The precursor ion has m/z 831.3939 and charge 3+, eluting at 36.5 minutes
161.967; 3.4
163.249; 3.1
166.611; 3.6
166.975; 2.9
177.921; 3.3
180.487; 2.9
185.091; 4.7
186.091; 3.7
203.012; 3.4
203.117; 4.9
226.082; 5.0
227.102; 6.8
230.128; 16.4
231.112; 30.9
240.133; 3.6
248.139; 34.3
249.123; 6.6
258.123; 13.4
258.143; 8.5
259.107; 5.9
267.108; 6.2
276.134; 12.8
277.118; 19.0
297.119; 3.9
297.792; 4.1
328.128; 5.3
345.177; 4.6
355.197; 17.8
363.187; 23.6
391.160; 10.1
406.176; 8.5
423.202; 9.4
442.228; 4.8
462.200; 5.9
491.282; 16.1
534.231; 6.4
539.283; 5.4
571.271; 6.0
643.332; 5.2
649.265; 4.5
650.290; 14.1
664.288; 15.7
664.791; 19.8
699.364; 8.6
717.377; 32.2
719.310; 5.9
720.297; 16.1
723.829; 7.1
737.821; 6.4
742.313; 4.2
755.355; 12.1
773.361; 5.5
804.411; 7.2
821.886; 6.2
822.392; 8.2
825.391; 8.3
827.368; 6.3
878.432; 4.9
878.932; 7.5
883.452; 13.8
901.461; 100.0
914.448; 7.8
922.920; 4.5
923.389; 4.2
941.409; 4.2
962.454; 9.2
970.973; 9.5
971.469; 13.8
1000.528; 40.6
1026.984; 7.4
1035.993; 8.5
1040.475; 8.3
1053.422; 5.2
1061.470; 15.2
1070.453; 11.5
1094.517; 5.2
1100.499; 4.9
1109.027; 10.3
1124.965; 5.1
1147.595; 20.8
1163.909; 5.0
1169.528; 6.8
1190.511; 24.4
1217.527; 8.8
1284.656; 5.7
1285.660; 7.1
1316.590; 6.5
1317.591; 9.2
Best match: QFFENALNDEHFVPSPEKSEK (prob. 99%)
Modified residues: none
Elemental formula: C112H162N28O37
Monoisotopic mass: 2491.1656 Da
Precursor mass error: -2.3 ppm
Share of listed intensity explained: 72%
From protein: Chaperone protein DnaJ (dnaJ, A5F9S3)
Residues: 337-357
Protein's organism: Flavobacterium johnsoniae
Precursor neutral mass: 2491.160 Da
Assignments: 363.187 is y3 +SEK, 491.282 is y4 +K, 717.377 is y6 +PE, 804.411 is y7 +S, 901.461 is y8 +P, 1000.528 is y9 +V, 1147.595 is y10 +F, 1284.656 is y11 +H, 821.886 is y14++ +NDE, 878.432 is y15++ +L, 970.973 is y17++ +NA, 276.134 is b2 +QF, 423.202 is b3 +F, 1109.027 is b19++, 258.143 is y2-H2O, 345.177 is y3-H2O, 699.364 is y6-H2O, 883.452 is y8-H2O, 442.228 is y8-H2O++, 962.454 is y17-NH3++, 1026.984 is y18-NH3++, 258.123 is b2-H2O, 259.107 is b2-NH3, 406.176 is b3-NH3, 534.231 is b4-H2O, 649.265 is b5-NH3, 719.310 is b6-H2O, 720.297 is b6-NH3, 1061.470 is b9-H2O, 1190.511 is b10-H2O, 664.288 is b11-H2O++, 737.821 is b12-H2O++, 1100.499 is b19-NH3++, 248.139 is a2, 825.391 is p-H2O+++, 185.091 is int(PS), 227.102 is int(PE), 249.123 is int(FE-CO), 267.108 is int(EH), 277.118 is int(FE), 355.197 is int(PEK), 391.160 is int(FEN), 462.200 is int(FENA), 539.283 is int(PSPEK), 571.271 is int(PEKSE), 664.791 is b11-H2O++ 13C, 822.392 is y14++ 13C, 878.932 is y15++ 13C, 971.469 is y17++ 13C, 1285.660 is y11 13C

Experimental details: Sample: Flavobacterium johnsoniae UW101. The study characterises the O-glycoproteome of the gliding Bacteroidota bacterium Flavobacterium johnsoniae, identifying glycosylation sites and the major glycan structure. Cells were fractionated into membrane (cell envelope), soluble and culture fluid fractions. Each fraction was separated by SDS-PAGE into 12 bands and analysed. The sample: strain: UW101; extract: SDS-PAGE gel bands, trypsin digest. Proteins were proteolysed with trypsin. Spectra from Orbitrap Fusion Lumos.